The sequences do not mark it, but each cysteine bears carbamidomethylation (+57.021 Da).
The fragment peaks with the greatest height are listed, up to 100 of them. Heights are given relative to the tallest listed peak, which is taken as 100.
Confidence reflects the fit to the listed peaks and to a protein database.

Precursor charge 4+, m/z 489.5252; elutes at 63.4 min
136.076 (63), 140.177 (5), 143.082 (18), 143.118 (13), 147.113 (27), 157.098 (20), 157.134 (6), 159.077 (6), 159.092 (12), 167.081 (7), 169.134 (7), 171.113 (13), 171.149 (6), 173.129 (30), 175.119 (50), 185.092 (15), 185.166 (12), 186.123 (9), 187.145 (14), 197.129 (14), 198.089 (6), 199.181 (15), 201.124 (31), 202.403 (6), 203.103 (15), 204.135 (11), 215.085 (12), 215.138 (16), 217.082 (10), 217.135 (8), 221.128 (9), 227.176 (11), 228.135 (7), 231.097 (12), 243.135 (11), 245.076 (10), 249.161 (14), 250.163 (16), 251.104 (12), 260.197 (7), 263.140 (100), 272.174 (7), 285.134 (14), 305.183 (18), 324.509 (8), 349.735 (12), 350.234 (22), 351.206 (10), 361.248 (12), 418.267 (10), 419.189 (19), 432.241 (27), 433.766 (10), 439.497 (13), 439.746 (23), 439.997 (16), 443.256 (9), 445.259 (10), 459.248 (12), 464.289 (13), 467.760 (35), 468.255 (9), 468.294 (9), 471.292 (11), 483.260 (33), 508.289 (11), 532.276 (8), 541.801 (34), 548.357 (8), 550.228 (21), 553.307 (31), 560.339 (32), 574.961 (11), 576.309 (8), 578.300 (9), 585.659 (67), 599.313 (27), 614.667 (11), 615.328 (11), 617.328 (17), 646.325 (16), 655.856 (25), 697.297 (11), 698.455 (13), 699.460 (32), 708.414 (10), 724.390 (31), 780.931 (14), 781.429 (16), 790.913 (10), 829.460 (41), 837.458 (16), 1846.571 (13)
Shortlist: {"ISPPIHLDSELERPPVR": 0.99}
Mods: none
Chemical formula: C87H143N25O26
Calculated monoisotopic mass: 1954.0636 Da
Precursor error: +4.1 ppm
Cleavages seen: 12 of 16
Protein match: Adhesion G protein-coupled receptor L3 (Adgrl3, Q80TS3)
Residues: 477-493
Specificity: one end was not made by the enzyme
Ion assignments: a2 at 173.129; y1 at 175.119; y3²⁺ at 186.123; b2 at 201.124; y7²⁺ at 433.766; y15⁴⁺ at 439.497; y15⁴⁺+i at 439.746; y15⁴⁺+2i at 439.997; int. PPIH at 445.259; y4 at 468.294; y12³⁺ at 483.260; y9²⁺ at 541.801; y14³⁺ at 553.307; y15³⁺ at 585.659; y10²⁺ at 599.313; y16³⁺ at 614.667; y11²⁺ at 655.856; y12²⁺ at 724.390; y13²⁺ at 780.931; y13²⁺+i at 781.429; y14²⁺ at 829.460

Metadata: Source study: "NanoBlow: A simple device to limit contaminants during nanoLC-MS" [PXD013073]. The sample analysed here came from Mus musculus. Sample conditions: material: brain tryptic digest; dose: 100 ng peptide injected. Digestion protease: trypsin. Instrument and fragmentation method: Q Exactive, HCD.